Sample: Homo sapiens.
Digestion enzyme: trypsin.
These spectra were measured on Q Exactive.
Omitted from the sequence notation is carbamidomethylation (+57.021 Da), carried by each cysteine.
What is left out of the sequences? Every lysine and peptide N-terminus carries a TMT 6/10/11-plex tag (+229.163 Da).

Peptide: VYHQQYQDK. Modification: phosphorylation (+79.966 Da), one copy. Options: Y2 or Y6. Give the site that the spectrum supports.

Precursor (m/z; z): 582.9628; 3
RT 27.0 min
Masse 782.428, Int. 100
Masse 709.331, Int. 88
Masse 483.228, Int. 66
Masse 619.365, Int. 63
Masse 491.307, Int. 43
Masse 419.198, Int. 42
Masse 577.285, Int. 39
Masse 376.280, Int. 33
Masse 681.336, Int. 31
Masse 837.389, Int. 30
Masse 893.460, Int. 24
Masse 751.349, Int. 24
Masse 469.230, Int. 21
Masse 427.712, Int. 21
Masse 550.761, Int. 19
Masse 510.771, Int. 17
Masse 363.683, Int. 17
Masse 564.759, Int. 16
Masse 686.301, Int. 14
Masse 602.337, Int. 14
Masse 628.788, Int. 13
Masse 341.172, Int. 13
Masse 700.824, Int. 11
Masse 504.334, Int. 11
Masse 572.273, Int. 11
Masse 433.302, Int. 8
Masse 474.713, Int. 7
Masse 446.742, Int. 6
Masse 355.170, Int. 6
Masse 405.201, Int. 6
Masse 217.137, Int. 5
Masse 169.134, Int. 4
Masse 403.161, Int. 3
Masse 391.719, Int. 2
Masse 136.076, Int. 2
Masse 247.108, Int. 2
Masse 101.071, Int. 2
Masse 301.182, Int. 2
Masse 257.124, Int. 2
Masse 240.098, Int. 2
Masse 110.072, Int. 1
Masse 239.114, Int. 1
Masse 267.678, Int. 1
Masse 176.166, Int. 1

The site is Y2: VY[+79.9663]HQQYQDK. Y2 accounts for b5²⁺ at 483.228, b3 at 709.331 and y4 at 782.428, which Y6 cannot do.

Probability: 0.99
Interpreted peaks:
* 101.071 = imm(Q)
* 110.072 = imm(H)
* 136.076 = imm(Y)
* 257.124 = int. QQ
* 301.182 = y3-H2O²⁺
* 355.170 = b3²⁺
* 376.280 = y1
* 391.719 = y4²⁺
* 419.198 = b4²⁺
* 446.742 = y5-H2O²⁺
* 474.713 = b5-NH3²⁺
* 483.228 = b5²⁺
* 491.307 = y2
* 510.771 = y6-H2O²⁺
* 564.759 = b6²⁺
* 572.273 = b2
* 577.285 = p-NH3³⁺
* 602.337 = y3-NH3
* 619.365 = y3
* 628.788 = b7²⁺
* 681.336 = a3
* 686.301 = b8²⁺
* 700.824 = y8-H2O²⁺
* 709.331 = b3
* 782.428 = y4
* 837.389 = b4
* 893.460 = y5-NH3